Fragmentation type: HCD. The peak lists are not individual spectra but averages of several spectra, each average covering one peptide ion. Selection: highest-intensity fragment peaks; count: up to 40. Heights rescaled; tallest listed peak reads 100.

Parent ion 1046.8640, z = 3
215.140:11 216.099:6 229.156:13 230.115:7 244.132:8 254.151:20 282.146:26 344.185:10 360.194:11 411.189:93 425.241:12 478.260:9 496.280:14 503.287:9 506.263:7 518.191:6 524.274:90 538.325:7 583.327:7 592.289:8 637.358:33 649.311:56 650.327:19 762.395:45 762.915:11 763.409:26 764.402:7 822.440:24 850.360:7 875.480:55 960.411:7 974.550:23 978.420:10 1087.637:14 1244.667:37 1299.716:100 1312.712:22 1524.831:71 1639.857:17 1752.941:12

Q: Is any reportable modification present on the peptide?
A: Yes, it has cyclisation to pyroglutamate on Q1.

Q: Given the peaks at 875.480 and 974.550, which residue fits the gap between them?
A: Subtraction gives 99.070, which matches the residue mass of valine (V) (99.068).

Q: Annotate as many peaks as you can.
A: y5 592.289, y6 +G 649.311, y7 +I 762.395, y8 +I 875.480, y9 +V 974.550, y10 +L 1087.637, y12 +PD 1299.716, y14 +PQ 1524.831, y14²⁺ 762.915, y15 +D 1639.857, y16 +L 1752.941, b3 +Q(-17.03)GI 282.146, b4 +E 411.189, b5 +L 524.274, b6 +I 637.358, b8 +QG 822.440, b5-H2O 506.263, a3 254.151, a5 496.280, internal-SQ 216.099, internal-PDLV 425.241, internal-PDLVI 538.325, y7 M+1 763.409, y7 M+2 764.402

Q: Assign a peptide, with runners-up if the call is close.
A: Q(-17.03)GIELIQGYDASQLDPQPDLVIIGNAMTR
Estimated probability: 0.99

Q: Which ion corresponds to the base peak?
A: The signal at m/z 1299.716 is annotated y12: the last 12 residues (PDLVIIGNAMTR), charge 1+.

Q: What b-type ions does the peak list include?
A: b3, b4, b5, b6 and b8.

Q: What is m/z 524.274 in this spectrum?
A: m/z 524.274: b5, the first 5 residues (QGIEL), charge 1+.